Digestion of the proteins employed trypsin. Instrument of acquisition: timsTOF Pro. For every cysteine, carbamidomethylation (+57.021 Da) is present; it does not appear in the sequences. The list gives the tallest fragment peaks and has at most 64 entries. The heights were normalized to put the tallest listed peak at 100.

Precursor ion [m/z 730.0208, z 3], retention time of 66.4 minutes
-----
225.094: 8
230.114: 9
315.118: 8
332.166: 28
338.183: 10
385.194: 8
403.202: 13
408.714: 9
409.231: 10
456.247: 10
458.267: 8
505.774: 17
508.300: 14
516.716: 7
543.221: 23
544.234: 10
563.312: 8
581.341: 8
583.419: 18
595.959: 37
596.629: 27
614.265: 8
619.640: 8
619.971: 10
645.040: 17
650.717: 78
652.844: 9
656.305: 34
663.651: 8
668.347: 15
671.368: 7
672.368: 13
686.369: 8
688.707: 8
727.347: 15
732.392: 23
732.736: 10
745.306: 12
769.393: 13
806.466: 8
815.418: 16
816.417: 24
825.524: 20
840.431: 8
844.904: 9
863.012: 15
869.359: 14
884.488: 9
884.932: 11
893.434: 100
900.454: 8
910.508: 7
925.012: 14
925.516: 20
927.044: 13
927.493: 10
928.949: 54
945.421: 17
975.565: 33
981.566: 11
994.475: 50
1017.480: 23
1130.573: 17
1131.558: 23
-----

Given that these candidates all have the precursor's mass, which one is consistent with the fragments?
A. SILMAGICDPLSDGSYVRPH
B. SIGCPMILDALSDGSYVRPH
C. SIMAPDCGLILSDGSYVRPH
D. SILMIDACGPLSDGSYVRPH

C fits best.

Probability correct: 0.99
Peak labels:
m/z 409.231: y3
m/z 508.300: y4
m/z 671.368: y5
m/z 815.418: y7
m/z 1017.480: y9
m/z 1130.573: y10
m/z 844.904: y15++
m/z 893.434: y16++
m/z 928.949: y17++
m/z 619.640: y17+++
m/z 994.475: y18++
m/z 332.166: b3
m/z 403.202: b4
m/z 945.421: b9
m/z 884.932: y16-NH3++
m/z 385.194: b4-H2O
m/z 543.221: PDCGL internal
m/z 656.305: PDCGLI internal
m/z 619.971: y17+++ isotope